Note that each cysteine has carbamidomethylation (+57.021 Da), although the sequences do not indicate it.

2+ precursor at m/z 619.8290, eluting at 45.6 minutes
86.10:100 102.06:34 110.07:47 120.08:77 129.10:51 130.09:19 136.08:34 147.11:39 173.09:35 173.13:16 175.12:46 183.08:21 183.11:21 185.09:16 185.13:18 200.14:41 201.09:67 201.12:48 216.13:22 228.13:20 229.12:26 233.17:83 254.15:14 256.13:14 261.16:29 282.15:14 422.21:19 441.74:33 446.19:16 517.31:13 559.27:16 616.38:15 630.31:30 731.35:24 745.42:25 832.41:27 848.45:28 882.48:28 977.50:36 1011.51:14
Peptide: NLEHENTILR
Chance of being right: 99%
Runners-up: none in contention
Molecular formula: C52H87N17O18
Calculated mass: 1237.6415 Da
Precursor error: +1.6 ppm
Share of listed intensity explained: 32%
Cleavages seen: 5 of 9
From protein: Myosin-3 (myo-3, P12844)
Protein's organism: Caenorhabditis elegans
Observed mass: 1237.643 Da
Order not fixed by the main ion series: N1-L2, N6-L9
Fragment annotation: {"86.10": "immonium L/I", "102.06": "immonium E", "110.07": "immonium H", "175.12": "y1", "200.14": "a2", "228.13": "b2", "441.74": "y7^2+", "616.38": "y5", "745.42": "y6", "882.48": "y7", "1011.51": "y8"}

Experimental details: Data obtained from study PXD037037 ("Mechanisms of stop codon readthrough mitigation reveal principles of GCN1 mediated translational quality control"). Species listed for the study: Caenorhabditis elegans and Homo sapiens. Proteins were digested with trypsin. The fragmentation method was HCD, and the measurements were made on Q Exactive HF.